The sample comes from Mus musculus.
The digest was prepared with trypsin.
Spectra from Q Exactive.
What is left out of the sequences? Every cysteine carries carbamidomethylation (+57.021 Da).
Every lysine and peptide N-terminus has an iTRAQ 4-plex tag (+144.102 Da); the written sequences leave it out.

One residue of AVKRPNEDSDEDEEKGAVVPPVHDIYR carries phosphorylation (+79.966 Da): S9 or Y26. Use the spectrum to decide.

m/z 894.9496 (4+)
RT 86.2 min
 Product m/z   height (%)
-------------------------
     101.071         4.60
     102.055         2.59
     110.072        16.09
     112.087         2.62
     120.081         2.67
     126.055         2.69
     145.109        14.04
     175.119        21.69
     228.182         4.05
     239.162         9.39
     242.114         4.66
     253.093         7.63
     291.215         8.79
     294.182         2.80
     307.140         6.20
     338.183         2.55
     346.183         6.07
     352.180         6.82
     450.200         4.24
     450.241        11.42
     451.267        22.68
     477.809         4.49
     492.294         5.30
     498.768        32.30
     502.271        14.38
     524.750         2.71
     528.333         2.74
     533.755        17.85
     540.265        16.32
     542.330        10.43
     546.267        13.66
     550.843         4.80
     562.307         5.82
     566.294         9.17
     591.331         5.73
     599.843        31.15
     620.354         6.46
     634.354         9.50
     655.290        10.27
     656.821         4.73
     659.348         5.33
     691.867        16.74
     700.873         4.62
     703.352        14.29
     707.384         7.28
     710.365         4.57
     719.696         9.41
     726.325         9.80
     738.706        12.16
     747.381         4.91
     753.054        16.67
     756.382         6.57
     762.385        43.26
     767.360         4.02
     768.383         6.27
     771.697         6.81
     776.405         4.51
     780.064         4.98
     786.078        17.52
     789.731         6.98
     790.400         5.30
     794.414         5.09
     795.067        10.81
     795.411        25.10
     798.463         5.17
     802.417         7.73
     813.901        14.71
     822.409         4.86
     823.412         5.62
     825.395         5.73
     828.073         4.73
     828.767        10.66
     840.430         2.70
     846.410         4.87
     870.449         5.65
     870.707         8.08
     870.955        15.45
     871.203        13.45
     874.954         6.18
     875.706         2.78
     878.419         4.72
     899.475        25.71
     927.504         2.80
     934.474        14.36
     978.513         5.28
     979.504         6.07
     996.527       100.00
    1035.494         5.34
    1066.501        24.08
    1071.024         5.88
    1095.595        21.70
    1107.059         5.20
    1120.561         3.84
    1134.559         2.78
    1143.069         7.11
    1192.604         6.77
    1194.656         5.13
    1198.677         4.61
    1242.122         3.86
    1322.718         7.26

For y8++ at 498.768, y7+ at 899.475 and y8+ at 996.527, S9 gives a match and placement on Y26 gives none. Position of the modification: S9. Written out: AVKRPNEDS[Phospho]DEDEEKGAVVPPVHDIYR.

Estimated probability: 0.99
Explained peaks:
102.055  immonium E
110.072  immonium H
112.087  immonium R-NH3
145.109  intact tag
175.119  y1+
253.093  int. HD
294.182  int. VPP
338.183  y2+
352.180  y5++
450.241  y7++
451.267  y3+
477.809  b6++
498.768  y8++
542.330  b7++
546.267  int. PPVHD
566.294  y4+
591.331  b8-NH3++
599.843  b8++
634.354  b9-H3PO4++
659.348  int. PPVHDI
691.867  b10-H3PO4++
703.352  y5+
756.382  b11-H3PO4++
802.417  y6+
813.901  b12-H3PO4++
828.073  b18+++
870.449  parent-H3PO4++++
870.707  parent-H3PO4++++ isotope
870.955  parent-H3PO4++++ 2nd isotope
871.203  parent-H3PO4++++ 3rd isotope
878.419  b13-H3PO4++
899.475  y7+
978.513  y8-H2O+
979.504  y8-NH3+
996.527  y8+
1095.595  y9+
1143.069  b17-H3PO4++
1192.604  b18-H3PO4++
1194.656  y10+
1198.677  b8+
1322.718  y12+